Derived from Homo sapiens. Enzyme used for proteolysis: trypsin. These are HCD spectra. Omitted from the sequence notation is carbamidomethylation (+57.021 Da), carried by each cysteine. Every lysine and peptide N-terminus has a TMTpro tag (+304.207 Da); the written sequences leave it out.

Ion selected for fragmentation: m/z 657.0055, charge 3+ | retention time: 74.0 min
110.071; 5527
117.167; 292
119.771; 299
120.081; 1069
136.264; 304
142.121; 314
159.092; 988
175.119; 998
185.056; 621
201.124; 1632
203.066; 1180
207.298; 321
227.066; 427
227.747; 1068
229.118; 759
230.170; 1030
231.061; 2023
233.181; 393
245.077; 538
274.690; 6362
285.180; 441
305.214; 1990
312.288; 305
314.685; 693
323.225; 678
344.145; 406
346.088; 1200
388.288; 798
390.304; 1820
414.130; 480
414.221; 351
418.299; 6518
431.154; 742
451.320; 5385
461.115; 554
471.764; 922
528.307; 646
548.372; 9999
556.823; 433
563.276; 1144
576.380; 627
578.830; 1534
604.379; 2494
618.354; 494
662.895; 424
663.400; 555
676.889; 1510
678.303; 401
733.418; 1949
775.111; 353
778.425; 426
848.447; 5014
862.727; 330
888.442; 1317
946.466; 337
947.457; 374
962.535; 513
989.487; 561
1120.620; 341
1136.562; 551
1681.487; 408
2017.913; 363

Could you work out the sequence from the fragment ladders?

The neutral mass calculated from the precursor m/z 657.0055 and charge 3+ is 1967.995 Da.

Here is the y series, read from the C-terminus and starting from water plus a proton (19.018):
y1 451.320: +432.302 = K(+304.21)
y2 548.372: +97.052 = P
y3 663.400: +115.028 = D
y4 778.425: +115.025 = D
How far from the last y ion to MH+? 1190.58 = an unassigned stretch

b series | from N-terminus | start H+ (1.007):
b1 418.299: +417.292 = L/I with the terminal +304.21
b2 604.379: +186.080 = W
b3 733.418: +129.039 = E
b4 848.447: +115.029 = D

Across the two ladders, b 848.447 to the complement of y 778.425: 343.14 = an unassigned stretch

Sequence with mass gaps: LWED<gap 343.14>DDPK. L = Leu or Ile.

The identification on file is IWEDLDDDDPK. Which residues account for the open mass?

LDD weighs 343.138, for the gap of 343.14.
The peptide's calculated mass is 1967.997 Da.

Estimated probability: 0.99
Assigned peaks:
- 159.09: W immonium
- 201.12: internal DL-CO
- 203.07: internal DD-CO
- 227.07: internal ED-H2O
- 229.12: internal DL
- 231.06: internal DD
- 245.08: internal ED
- 274.69: y2++
- 305.21: cleaved tag
- 344.15: internal DLD
- 346.09: internal DDD
- 390.30: a1
- 418.30: b1
- 431.15: internal WED
- 451.32: y1
- 461.12: internal DDDD
- 548.37: y2
- 576.38: a2
- 604.38: b2
- 663.40: y3
- 733.42: b3
- 778.43: y4
- 848.45: b4